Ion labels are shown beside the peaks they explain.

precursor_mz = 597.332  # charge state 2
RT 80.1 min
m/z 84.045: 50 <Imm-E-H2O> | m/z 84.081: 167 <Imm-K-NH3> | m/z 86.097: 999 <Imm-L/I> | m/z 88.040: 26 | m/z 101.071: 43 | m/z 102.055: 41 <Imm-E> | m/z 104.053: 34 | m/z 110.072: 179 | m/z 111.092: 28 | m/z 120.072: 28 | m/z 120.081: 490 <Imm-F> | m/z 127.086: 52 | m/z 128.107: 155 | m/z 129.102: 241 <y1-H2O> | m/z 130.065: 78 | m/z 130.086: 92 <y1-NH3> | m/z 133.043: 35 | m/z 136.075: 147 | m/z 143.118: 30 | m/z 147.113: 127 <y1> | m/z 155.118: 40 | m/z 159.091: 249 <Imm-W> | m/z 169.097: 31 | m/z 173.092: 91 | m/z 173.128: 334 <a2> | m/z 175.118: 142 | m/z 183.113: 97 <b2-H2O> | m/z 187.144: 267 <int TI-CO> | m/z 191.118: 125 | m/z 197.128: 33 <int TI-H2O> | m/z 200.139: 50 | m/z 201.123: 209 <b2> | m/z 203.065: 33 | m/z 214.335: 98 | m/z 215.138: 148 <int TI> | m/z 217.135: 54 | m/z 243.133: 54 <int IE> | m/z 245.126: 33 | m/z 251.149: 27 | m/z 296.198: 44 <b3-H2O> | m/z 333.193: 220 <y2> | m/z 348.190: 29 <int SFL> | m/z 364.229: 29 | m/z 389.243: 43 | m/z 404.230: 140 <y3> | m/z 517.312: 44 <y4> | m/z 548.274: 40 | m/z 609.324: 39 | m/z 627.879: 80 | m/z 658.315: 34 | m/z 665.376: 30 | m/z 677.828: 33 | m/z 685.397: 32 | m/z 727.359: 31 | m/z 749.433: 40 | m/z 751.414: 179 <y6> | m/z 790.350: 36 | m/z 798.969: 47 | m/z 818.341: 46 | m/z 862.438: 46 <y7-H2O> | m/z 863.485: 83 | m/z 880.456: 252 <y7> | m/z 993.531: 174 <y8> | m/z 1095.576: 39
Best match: VTIESFLAWK
P(correct): 99%
PTMs: none
Calculated mass: 1192.6492 Da
Bond coverage: 7 of 9
Order not shown by the fragments: V1-T2, S5-F6

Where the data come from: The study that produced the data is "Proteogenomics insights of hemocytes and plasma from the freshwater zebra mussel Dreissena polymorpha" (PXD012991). Species of origin: Dreissena polymorpha. Proteins were subjected to digestion with trypsin. The spectra were recorded on Q Exactive.